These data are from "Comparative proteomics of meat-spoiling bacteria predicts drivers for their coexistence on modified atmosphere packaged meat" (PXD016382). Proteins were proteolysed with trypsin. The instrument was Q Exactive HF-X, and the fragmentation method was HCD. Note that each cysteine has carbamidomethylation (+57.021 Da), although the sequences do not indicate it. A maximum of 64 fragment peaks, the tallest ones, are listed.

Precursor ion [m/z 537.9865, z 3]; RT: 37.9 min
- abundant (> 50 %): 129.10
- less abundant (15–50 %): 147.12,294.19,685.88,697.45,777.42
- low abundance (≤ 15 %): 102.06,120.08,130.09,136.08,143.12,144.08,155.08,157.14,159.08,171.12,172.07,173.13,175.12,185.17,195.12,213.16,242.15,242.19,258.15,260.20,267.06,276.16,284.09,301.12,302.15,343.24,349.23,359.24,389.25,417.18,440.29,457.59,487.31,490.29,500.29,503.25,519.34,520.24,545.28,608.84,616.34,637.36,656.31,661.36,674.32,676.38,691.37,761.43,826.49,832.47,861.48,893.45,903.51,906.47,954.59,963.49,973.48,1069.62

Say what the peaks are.
imm. E = 102.06 | imm. F = 120.08 | y1 = 175.12 | b2 = 242.19 | PGF internal = 302.15 | y6++ = 349.23 | y3 = 359.24 | PGFD internal = 417.18 | y12+++ = 457.59 | y4 = 487.31 | y13+++ = 500.29 | PGFDK internal = 545.28 | y10++ = 608.84 | y11++ = 637.36 | y12++ = 685.88 | y6 = 697.45 | y7 = 826.49 | y8 = 954.59 | y9 = 1069.62

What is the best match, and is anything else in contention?
IKPGFDKEPIQAIR
Confidence in the match: 99%
Alternatives: none